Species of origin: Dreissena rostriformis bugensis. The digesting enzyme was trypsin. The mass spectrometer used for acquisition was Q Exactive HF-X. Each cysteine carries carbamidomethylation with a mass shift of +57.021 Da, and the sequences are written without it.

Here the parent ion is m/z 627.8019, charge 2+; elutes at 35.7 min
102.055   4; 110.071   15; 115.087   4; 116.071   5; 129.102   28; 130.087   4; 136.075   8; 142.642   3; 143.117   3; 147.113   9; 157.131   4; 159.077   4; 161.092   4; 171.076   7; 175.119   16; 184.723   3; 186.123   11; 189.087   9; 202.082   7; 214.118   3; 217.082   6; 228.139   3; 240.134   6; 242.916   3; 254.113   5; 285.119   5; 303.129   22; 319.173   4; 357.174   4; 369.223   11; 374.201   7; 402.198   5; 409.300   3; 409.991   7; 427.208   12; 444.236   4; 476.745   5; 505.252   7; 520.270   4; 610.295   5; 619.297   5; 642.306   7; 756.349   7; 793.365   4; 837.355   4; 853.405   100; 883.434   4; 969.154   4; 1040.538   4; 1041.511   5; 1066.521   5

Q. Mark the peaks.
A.
  175.119 y1+
  319.173 y3+
  505.252 y4+
  642.306 y5+
  756.349 y6+
  853.405 y7+
  427.208 y7++
  476.745 y8++
  1066.521 y9+
  189.087 b2+
  303.129 b3+
  402.198 b4+
  171.076 b2-H2O+
  285.119 b3-H2O+
  161.092 a2+
  374.201 a4+
  186.123 internal NV-CO
  202.082 internal SN
  214.118 internal NV
  110.071 imm(H)

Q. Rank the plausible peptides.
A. TSNVPNHWSGR, 99%

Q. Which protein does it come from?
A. Thaumatin-like protein (DPMN_098694, A0A9D4LE47, Dreissena polymorpha), residues 52 to 62.

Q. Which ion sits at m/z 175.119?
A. The ion at m/z 175.119 is y1+, corresponding to the last residue (R), charge 1+.

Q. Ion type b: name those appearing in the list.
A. b2, b3 and b4.